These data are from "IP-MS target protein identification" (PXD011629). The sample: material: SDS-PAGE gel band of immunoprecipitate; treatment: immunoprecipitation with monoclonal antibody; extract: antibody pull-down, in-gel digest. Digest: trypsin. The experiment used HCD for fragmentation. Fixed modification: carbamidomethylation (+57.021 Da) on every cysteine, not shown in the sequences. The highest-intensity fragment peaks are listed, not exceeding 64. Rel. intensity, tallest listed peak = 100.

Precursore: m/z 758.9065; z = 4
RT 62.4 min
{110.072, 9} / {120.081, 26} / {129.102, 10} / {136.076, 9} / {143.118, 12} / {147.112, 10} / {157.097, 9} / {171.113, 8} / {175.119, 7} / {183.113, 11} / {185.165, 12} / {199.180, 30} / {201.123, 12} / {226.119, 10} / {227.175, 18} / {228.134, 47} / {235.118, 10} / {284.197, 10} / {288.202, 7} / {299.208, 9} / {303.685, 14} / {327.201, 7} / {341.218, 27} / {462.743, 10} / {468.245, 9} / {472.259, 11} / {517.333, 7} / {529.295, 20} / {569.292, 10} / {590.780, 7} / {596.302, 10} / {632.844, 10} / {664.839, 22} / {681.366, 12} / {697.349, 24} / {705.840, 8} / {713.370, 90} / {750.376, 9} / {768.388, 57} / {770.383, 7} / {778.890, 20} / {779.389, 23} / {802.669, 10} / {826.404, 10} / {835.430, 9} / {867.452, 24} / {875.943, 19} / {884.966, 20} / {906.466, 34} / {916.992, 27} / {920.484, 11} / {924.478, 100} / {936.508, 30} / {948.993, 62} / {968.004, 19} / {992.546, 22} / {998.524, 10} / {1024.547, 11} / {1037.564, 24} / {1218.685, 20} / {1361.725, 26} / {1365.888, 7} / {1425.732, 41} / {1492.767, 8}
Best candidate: TPQIEQAVGIVGAVIMPHNM[Oxidation]YLHSALVK 98%
Formula: C136H222N36O38S2
Calculated mass: 3031.5987 Da
Precursor mass error: -0.6 ppm
From protein: Natural resistance-associated macrophage protein 2 (SLC11A2, P49281)
Protein positions: 250-277
Residues the ladder does not order: T1-E5, H18-H23, S24-V27
Peak annotations: 147.112 y1, 517.333 y5, 664.839 y11++, 1425.732 y12, 713.370 y12++, 778.890 y13++, 835.430 y14++, 884.966 y15++, 920.484 y16++, 948.993 y17++, 998.524 y18++, 569.292 b5, 697.349 b6, 768.388 b7, 867.452 b8, 924.478 b9, 1037.564 b10, 129.102 y1-H2O, 632.844 y11-CH4SO++, 1361.725 y12-CH4SO, 681.366 y12-CH4SO++, 1492.767 y13-CH4SO, 770.383 y13-NH3++, 916.992 y17-CH4SO++, 750.376 b7-H2O, 906.466 b9-H2O, 171.113 a2, 157.097 internal VG, 226.119 internal PQ, 228.134 internal AVG, 235.118 internal PH, 284.197 internal AVI, 327.201 internal GIVG, 341.218 internal AVGI, 468.245 internal PQIE, 596.302 internal PQIEQ, 110.072 imm H, 136.076 imm Y, 779.389 y13++ M+1